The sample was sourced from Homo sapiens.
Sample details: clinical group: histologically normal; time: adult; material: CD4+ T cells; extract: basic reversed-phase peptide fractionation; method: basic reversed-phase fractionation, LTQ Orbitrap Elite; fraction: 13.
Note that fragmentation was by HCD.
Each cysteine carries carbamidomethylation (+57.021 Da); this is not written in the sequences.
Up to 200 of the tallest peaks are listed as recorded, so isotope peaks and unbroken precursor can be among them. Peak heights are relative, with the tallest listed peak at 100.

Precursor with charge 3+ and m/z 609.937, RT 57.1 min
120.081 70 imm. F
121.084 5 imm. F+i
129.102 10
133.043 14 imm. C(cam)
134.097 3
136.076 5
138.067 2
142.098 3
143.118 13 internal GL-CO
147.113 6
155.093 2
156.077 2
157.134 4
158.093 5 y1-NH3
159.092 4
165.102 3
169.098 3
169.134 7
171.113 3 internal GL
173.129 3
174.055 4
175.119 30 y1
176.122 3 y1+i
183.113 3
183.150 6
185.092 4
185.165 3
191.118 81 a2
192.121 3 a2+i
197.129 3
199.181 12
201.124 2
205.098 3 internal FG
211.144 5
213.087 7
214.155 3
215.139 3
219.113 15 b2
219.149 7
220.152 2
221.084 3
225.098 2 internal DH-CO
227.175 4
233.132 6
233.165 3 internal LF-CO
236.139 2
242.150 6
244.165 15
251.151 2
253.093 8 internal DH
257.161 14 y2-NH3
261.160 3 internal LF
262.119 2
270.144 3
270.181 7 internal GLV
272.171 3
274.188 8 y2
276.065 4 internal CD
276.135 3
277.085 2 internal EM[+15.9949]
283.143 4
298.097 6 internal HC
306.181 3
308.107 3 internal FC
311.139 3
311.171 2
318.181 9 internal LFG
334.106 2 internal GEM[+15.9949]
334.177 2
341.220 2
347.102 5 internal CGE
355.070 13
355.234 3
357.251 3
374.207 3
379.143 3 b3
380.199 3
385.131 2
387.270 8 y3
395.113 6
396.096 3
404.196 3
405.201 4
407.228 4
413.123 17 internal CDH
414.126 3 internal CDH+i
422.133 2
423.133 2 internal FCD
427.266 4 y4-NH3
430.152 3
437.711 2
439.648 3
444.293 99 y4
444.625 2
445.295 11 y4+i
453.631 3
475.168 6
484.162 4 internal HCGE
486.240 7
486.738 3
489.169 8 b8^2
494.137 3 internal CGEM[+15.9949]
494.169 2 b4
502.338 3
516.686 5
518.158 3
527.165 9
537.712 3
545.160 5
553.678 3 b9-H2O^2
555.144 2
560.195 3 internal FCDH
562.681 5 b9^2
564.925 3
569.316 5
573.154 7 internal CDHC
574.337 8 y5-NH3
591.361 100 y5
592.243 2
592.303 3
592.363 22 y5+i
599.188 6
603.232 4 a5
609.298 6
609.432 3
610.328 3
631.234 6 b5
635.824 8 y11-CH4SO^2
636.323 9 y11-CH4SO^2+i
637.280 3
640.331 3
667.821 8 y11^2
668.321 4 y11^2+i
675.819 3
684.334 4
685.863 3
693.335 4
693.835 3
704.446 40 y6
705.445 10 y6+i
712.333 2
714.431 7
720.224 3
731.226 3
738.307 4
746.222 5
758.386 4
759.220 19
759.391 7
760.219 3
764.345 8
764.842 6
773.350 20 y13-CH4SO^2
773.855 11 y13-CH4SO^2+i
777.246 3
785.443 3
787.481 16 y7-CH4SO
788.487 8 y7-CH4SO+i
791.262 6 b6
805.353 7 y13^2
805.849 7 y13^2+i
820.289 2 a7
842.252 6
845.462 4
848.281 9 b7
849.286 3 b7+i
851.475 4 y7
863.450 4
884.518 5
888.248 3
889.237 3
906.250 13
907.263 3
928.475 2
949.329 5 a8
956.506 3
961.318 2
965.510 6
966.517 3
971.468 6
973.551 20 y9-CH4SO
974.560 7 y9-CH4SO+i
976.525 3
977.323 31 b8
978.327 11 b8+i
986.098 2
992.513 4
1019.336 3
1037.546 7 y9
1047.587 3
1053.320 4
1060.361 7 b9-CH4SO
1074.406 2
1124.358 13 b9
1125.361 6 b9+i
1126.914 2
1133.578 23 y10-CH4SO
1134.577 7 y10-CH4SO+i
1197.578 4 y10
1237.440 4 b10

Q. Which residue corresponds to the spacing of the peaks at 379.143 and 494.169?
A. They sit 115.026 apart, and that matches aspartate (D) (residue mass 115.027).

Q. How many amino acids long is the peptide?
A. It contains 15 residues.

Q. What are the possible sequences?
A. {"AFCDHCGEM[+15.9949]LFGLVR": 0.99}

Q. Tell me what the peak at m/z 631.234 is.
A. Peak at m/z 631.234, assigned b5: the first 5 residues (AFCDH), charge 1+.

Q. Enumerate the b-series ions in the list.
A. b2, b3, b4, b5, b6, b7, b8, b9 and b10.

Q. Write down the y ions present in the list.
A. y1, y2, y3, y4, y5, y6, y7, y9, y10, y11 and y13.

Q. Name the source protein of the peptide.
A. Serine/threonine-protein kinase D2 (PRKD2, Q9BZL6), residues 150 to 164.